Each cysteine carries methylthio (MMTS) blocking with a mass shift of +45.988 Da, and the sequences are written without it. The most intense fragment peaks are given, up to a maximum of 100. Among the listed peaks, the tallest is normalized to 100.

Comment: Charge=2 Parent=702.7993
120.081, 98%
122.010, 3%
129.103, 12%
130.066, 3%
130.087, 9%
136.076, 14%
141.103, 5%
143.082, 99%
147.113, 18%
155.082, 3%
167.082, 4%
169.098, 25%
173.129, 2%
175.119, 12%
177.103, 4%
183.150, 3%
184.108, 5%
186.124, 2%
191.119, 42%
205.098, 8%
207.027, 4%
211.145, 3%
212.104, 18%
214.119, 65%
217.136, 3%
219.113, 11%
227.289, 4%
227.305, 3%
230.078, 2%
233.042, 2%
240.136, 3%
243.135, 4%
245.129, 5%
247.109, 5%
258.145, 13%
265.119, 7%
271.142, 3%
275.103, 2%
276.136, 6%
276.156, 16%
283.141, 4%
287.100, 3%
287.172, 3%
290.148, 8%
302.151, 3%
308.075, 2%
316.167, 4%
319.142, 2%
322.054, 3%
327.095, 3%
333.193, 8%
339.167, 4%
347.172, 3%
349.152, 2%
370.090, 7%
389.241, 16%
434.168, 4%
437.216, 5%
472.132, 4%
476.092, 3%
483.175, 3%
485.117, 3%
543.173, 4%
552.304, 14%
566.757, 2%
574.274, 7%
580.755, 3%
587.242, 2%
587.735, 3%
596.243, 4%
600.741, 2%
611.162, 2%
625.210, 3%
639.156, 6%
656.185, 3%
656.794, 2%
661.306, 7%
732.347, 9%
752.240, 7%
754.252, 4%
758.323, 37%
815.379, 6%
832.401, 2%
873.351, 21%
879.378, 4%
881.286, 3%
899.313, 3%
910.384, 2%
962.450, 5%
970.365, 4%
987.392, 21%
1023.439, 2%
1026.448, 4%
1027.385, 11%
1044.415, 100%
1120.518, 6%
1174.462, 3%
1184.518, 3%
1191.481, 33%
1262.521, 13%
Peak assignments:
m/z 120.08: immonium F
m/z 129.10: y1-H2O+
m/z 130.09: y1-NH3+
m/z 136.08: immonium Y
m/z 143.08: b2+
m/z 147.11: y1+
m/z 177.10: int(FG-CO)
m/z 186.12: a3+
m/z 191.12: int(AF-CO)
m/z 205.10: int(FG)
m/z 207.03: int(GC)
m/z 214.12: b3+
m/z 219.11: int(AF)
m/z 230.08: int(ND)
m/z 243.14: int(LE)
m/z 258.15: y2-H2O+
m/z 276.14: int(AFG)
m/z 276.16: y2+
m/z 287.10: int(GND)
m/z 319.14: int(FGN)
m/z 322.05: int(DGC)
m/z 347.17: int(AAFG)
m/z 370.09: int(GCY)
m/z 389.24: y3+
m/z 434.17: int(FGND)
m/z 483.18: int(GCYL)
m/z 485.12: int(DGCY)
m/z 552.30: y4+
m/z 587.24: y10-H2O++
m/z 587.74: y10-NH3++
m/z 596.24: y10++
m/z 758.32: y6+
m/z 873.35: y7+
m/z 970.37: y8-NH3+
m/z 987.39: y8+
m/z 1027.39: y9-NH3+
m/z 1044.42: y9+
m/z 1174.46: y10-NH3+
m/z 1191.48: y10+
m/z 1262.52: y11+
Rank 1: AAAFGNDGCYLEK
Assignment confidence: 99%
Mods: only the fixed ones
Theoretical neutral mass: 1403.5850 Da
Precursor error: -0.7 ppm
Neutral mass: 1403.584 Da
Termini: one end was not made by the enzyme
Residues whose order the peaks leave open: G8-C9

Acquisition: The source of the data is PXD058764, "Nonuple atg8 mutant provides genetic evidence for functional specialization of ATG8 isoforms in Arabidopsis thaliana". Sample organism: Arabidopsis thaliana. Conditions of this sample: strain: Col-0; material: seedlings, 7-day-old; extract: streptavidin pull-down of biotinylated proteins, on-bead trypsin digest. Digestion: trypsin. Instrument: Orbitrap Exploris 480 (fragmentation by HCD).